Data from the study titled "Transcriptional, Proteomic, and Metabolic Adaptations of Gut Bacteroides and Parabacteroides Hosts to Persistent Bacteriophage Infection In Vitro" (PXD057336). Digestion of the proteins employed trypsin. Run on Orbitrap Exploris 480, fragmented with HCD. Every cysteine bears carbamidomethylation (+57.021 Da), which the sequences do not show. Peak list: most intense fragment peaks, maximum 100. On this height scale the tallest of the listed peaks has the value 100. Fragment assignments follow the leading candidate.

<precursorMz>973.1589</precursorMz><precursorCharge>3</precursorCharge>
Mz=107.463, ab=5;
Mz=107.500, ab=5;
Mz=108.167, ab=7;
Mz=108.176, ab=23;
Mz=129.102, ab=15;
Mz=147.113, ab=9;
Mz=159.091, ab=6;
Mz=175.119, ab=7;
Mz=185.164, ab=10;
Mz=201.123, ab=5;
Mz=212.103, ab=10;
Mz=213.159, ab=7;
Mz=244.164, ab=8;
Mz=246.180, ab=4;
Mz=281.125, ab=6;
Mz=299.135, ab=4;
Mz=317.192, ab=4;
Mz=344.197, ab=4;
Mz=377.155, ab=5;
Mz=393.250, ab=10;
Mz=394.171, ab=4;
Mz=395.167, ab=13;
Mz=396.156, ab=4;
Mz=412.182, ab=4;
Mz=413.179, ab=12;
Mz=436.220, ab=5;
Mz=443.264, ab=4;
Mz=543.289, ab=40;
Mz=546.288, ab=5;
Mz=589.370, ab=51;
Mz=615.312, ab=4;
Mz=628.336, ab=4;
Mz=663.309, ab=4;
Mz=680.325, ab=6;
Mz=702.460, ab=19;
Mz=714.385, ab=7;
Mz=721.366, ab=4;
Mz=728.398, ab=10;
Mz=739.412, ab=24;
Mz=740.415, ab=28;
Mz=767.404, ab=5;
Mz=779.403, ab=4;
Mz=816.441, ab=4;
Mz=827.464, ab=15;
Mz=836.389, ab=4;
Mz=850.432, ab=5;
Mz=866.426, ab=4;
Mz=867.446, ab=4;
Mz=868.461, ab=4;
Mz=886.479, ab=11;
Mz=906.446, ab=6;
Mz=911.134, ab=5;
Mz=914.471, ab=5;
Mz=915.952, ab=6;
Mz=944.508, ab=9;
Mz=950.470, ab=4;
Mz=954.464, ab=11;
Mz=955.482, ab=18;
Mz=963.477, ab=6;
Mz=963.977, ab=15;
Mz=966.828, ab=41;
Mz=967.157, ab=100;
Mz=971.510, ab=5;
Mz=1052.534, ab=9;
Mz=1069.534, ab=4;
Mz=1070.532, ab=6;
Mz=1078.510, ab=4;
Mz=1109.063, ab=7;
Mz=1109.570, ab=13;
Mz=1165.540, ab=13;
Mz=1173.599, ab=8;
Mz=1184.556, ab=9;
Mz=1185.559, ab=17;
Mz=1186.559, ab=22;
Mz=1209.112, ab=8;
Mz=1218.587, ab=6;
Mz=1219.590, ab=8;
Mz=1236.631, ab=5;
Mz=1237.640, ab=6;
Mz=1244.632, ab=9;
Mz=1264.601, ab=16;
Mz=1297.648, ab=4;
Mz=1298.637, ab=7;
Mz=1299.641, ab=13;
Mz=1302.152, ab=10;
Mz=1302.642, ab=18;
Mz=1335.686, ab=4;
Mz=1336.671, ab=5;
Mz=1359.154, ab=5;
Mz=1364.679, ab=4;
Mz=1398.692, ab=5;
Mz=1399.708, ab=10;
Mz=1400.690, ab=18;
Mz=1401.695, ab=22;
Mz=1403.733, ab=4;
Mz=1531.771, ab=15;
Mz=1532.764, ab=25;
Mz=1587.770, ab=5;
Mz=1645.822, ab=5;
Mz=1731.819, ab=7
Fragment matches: y1-H2O 129.102, y1 147.113, y2 246.180, b4-NH3 412.182, y7 816.441, y15++ 850.432, y24+++ 911.134, y16++ 914.471, precursor-H2O+++ 966.828, precursor-NH3+++ 967.157, y18++ 1052.534, y19++ 1109.063, y19++ isotope 1109.570, y20++ 1173.599, y21++ 1209.112, y22++ 1244.632, y23++ 1302.152, y23++ isotope 1302.642
Top hit: QGKDAAEIYIQQGRQDLADEELAQVK at M+1 (prob. 75%); or Q(deam)GKDAAEIYIQQGRQDLADEELAQVK (prob. 10%)
Protein: GatB/YqeY domain-containing protein (DW712_08140, A0A3E4KP73) | Protein positions: 61-86 | Organism: Bacteroides intestinalis | Observed mass: 2916.455 Da (M+1 peak)